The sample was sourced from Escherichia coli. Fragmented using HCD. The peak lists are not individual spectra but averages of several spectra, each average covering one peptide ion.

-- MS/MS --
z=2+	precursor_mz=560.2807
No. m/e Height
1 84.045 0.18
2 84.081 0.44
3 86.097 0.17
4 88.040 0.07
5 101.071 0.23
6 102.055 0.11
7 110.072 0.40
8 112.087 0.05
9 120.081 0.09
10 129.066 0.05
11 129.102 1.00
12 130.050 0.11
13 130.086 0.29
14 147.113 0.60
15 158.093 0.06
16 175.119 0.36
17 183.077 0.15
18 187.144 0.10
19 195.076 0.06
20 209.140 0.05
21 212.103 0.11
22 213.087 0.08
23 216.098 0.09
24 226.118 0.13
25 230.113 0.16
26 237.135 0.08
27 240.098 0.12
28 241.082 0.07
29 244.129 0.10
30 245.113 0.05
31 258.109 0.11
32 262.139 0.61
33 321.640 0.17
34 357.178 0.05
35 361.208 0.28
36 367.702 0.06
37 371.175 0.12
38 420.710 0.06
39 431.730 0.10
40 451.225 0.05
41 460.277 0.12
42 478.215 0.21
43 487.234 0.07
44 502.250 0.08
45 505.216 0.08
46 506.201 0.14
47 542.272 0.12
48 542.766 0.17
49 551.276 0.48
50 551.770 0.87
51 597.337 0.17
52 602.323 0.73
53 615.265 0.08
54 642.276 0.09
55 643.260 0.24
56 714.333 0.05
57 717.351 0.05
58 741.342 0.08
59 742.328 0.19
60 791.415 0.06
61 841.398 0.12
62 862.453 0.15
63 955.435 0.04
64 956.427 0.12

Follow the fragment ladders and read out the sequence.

With m/z 560.2807 and charge 2+, the precursor has a neutral mass of 1118.547 Da.

Here is the y series, read from the C-terminus and starting from water plus a proton (19.018):
y1 147.113: +128.095 = K
y2 262.139: +115.026 = D
y3 361.208: +99.069 = V
y4 460.277: +99.069 = V
y5 597.337: +137.060 = H
y7 791.415: +194.078 = possibly G + H
y8 862.453: +71.038 = A
Intact peptide (MH+) less the final y ion: 257.10 = possibly A + W, or E + Q

Sequence with mass gaps: {257.10}A{194.078}HVVDK.

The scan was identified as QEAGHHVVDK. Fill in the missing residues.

QE weighs 257.101, for the gap of 257.10.
GH weighs 194.080, for the gap of 194.078.
Total: 1118.547 Da calculated, 1118.547 Da from the precursor.

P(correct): 0.99
Ions assigned: 84.045 (Imm-E-H2O) | 84.081 (Imm-K-NH3) | 88.040 (Imm-D) | 101.071 (a1) | 102.055 (Imm-E) | 110.072 (Imm-H) | 129.066 (AG internal) | 129.102 (y1-H2O) | 130.086 (y1-NH3) | 147.113 (y1) | 209.140 (HV-CO internal) | 230.113 (a2) | 237.135 (HV internal) | 240.098 (b2-H2O) | 241.082 (b2-NH3) | 244.129 (y2-H2O) | 245.113 (y2-NH3) | 258.109 (b2) | 262.139 (y2) | 321.640 (b6-H2O++) | 361.208 (y3) | 367.702 (y6++) | 371.175 (b7-H2O++) | 420.710 (b8-H2O++) | 431.730 (y8++) | 451.225 (HVVD internal) | 460.277 (y4) | 505.216 (b5-H2O) | 506.201 (b5-NH3) | 551.276 (parent-H2O++) | 551.770 (parent-NH3++) | 597.337 (y5) | 642.276 (b6-H2O) | 643.260 (b6-NH3) | 741.342 (b7-H2O) | 742.328 (b7-NH3) | 791.415 (y7) | 841.398 (b8-NH3) | 862.453 (y8) | 955.435 (b9-H2O) | 956.427 (b9-NH3)